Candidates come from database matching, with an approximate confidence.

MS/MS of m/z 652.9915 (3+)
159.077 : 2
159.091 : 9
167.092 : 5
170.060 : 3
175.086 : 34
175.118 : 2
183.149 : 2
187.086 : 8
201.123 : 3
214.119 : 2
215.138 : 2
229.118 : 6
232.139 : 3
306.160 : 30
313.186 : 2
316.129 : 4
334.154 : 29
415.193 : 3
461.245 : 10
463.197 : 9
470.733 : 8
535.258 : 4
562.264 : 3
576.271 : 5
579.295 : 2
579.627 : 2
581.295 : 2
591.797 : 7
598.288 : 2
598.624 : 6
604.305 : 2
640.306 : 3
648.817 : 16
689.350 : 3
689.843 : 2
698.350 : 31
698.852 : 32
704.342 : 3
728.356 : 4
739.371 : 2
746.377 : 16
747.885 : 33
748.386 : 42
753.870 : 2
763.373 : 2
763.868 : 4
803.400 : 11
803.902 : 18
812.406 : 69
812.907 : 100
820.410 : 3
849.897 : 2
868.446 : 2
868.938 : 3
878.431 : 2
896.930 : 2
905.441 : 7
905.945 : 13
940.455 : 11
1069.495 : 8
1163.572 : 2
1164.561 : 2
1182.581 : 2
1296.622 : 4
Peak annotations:
m/z 175.118: y1 +R
m/z 232.139: y2 +G
m/z 461.245: y4 +QT
m/z 576.271: y5 +D
m/z 689.350: y6 +I
m/z 746.377: y7 +G
m/z 940.455: y8 +H[Carbamidomethyl]
m/z 470.733: y8^2
m/z 1069.495: y9 +E
m/z 535.258: y9^2
m/z 1182.581: y10 +L
m/z 591.797: y10^2
m/z 1296.622: y11 +N
m/z 648.817: y11^2
m/z 698.350: y12^2 +V
m/z 747.885: y13^2 +V
m/z 812.406: y14^2 +E
m/z 905.441: y15^2 +W
m/z 334.154: b2 +FW
m/z 463.197: b3 +E
m/z 562.264: b4 +V
m/z 1164.561: y10-H2O
m/z 640.306: y11-NH3^2
m/z 689.843: y12-NH3^2
m/z 739.371: y13-NH3^2
m/z 803.400: y14-H2O^2
m/z 896.930: y15-NH3^2
m/z 306.160: a2
m/z 159.077: internal-TG
m/z 201.123: internal-EV-CO
m/z 214.119: internal-VN
m/z 229.118: internal-EV
m/z 313.186: internal-VVN
m/z 316.129: internal-WE
m/z 415.193: internal-WEV
m/z 159.091: imm(W)
m/z 698.852: y12^2 isotope
m/z 748.386: y13^2 isotope
m/z 803.902: y14-H2O^2 isotope
m/z 812.907: y14^2 isotope
m/z 905.945: y15^2 isotope
Sequences that fit:
- FWEVVNLEH[Carbamidomethyl]GIDQTGR [medium]
Neutral mass: 1955.953 Da

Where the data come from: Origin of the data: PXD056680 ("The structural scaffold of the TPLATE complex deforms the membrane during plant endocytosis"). The biological source of the sample is Arabidopsis thaliana. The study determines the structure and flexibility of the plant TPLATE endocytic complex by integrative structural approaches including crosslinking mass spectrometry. The sample was digested using trypsin.